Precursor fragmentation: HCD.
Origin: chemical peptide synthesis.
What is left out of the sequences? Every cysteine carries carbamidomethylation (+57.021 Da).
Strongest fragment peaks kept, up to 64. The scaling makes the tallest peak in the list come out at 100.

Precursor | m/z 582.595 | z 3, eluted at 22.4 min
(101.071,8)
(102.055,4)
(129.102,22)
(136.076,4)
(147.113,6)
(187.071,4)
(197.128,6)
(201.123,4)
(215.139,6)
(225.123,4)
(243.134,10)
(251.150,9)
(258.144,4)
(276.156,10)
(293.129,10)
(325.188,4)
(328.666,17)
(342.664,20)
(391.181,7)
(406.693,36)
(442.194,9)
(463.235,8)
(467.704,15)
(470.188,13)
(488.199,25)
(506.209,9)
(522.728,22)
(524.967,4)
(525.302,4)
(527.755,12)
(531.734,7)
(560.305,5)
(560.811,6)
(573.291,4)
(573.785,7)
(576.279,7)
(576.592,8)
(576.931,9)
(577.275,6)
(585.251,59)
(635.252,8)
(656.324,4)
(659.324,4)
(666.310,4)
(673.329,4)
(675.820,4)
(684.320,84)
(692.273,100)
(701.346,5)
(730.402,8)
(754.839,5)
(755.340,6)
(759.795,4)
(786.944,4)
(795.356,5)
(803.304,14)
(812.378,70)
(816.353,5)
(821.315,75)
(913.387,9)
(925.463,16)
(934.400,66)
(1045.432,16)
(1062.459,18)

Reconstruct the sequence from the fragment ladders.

At charge 3+, a precursor m/z of 582.595 gives a neutral mass of 1744.763 Da.

y series | from C-terminus | start H2O + H+ (19.018):
y1 147.113: +128.095 = K
y2 276.156: +129.043 = E
y3 391.181: +115.025 = D
y4 506.209: +115.028 = D
y5 635.252: +129.043 = E
y6 692.273: +57.021 = G
y7 821.315: +129.042 = E
y8 934.400: +113.085 = L/I
y9 1062.459: +128.059 = Q
What remains between the final y ion and the whole peptide (MH+)? 683.31 = a stretch of undetermined residues

b ions, from the N-terminus, starting at a proton (1.007):
b? 488.199: +487.192 = a stretch of undetermined residues
b? 585.251: +97.052 = P
b? 684.320: +99.069 = V
b? 812.378: +128.058 = Q
b? 925.463: +113.085 = L/I

Reading, N- to C-terminus: <gap 487.192>PVQLEGEDDEK (unresolved stretches are given as masses). Mass does not tell L from I, so L stands for either.

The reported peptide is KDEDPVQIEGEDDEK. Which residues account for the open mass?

KDED accounts for the 487.192 gap (calc. 487.191).
The peptide's calculated mass is 1744.764 Da.

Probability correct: 0.99
Fragment annotation: 692.273 -> y6, 684.320 -> b6, 821.315 -> y7, 812.378 -> b7, 934.400 -> y8, 585.251 -> b5, 406.693 -> b7^2, 488.199 -> b4, 522.728 -> y9-18^2, 129.102 -> y1-18, 342.664 -> b6^2, 1062.459 -> y9, 1045.432 -> y9-17, 925.463 -> b8, 467.704 -> y8^2, 803.304 -> y7-18, 470.188 -> b4-18, 527.755 -> b9^2, 293.129 -> b5^2, 243.134 -> internal IE, 276.156 -> y2, 576.931 -> prec-18^3 iso1, 506.209 -> y4, 463.235 -> b8^2, 635.252 -> y5, 576.592 -> prec-18^3, 101.071 -> immonium Q, 531.734 -> y9^2, 391.181 -> y3, 147.113 -> y1, 215.139 -> internal IE-28, 197.128 -> internal PV, 795.356 -> b7-17, 225.123 -> internal IE-18, 258.144 -> y2-18, 666.310 -> b6-18, 325.188 -> internal PVQ, 187.071 -> internal EG, 656.324 -> a6, 102.055 -> immonium E